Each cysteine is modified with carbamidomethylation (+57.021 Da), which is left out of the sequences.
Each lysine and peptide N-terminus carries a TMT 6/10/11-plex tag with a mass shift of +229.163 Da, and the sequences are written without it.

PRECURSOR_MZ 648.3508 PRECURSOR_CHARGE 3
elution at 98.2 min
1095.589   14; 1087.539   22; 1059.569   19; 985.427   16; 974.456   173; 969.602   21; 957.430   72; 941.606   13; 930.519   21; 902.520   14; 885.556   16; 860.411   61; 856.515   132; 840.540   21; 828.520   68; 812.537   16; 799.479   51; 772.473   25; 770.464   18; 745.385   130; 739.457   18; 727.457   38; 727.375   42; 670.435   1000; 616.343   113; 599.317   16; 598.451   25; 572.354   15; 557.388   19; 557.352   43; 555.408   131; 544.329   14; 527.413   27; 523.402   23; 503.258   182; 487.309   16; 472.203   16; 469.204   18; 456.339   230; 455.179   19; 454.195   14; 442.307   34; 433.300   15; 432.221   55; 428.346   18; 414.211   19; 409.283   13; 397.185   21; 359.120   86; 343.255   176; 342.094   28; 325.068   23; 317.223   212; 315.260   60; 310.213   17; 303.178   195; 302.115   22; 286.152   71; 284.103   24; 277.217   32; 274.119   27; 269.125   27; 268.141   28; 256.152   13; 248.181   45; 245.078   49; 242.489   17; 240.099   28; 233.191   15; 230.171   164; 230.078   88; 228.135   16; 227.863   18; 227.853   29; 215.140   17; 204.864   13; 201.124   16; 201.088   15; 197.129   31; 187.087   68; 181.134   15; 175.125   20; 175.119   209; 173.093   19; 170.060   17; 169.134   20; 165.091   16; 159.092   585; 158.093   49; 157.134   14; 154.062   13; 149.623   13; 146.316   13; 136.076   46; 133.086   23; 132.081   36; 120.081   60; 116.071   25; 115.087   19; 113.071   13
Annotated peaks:
| m/z | ion |
|---|---|
| 670.44 | b4 |
| 159.09 | imm. W |
| 456.34 | b2 |
| 175.12 | y1 |
| 303.18 | y2 |
| 503.26 | y4 |
| 343.26 | b1 |
| 974.46 | y8 |
| 230.17 | intact tag |
| 856.52 | b5 |
| 555.41 | b3 |
| 745.39 | y6 |
| 616.34 | y5 |
| 230.08 | int. ND |
| 359.12 | int. NDE |
| 957.43 | y8-NH3 |
| 286.15 | y2-NH3 |
| 828.52 | a5 |
| 860.41 | y7 |
| 315.26 | a1 |
| 432.22 | y3 |
| 158.09 | y1-NH3 |
| 245.08 | int. DE |
| 727.38 | y6-H2O |
| 274.12 | int. DW-CO |
| 527.41 | a3 |
| 302.12 | int. DW |
| 1087.54 | y9 |
| 969.60 | b6 |
| 414.21 | y3-H2O |
| 173.09 | int. AE-CO |
| 428.35 | a2 |
| 472.20 | int. INDE |
| 228.14 | int. IN |
| 599.32 | y5-NH3 |
| 201.09 | int. AE |
| 941.61 | a6 |
Likeliest peptide: ILVDWINDELAEQR
P(correct): 0.99
Close rivals: -
Modified residues: only the fixed ones
Chemical formula: C84[13C]4H140N21[15N]O27
Monoisotopic mass: 1942.0363 Da
Precursor mass error: -2.9 ppm
Bond coverage: 13 of 13
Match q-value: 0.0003

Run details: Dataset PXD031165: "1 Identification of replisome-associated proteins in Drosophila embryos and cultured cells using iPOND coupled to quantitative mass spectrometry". Species of origin: Drosophila melanogaster. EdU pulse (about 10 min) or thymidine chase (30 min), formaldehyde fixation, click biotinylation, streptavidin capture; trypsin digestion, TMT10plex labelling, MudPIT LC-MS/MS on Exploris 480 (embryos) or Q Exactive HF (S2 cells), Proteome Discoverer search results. Sample conditions: extract: iPOND streptavidin pull-down of EdU-labelled nascent chromatin; multiplexed conditions: EdU pulse and thymidine chase replicates. Proteolytic enzyme: trypsin. The peptide ions were fragmented by HCD.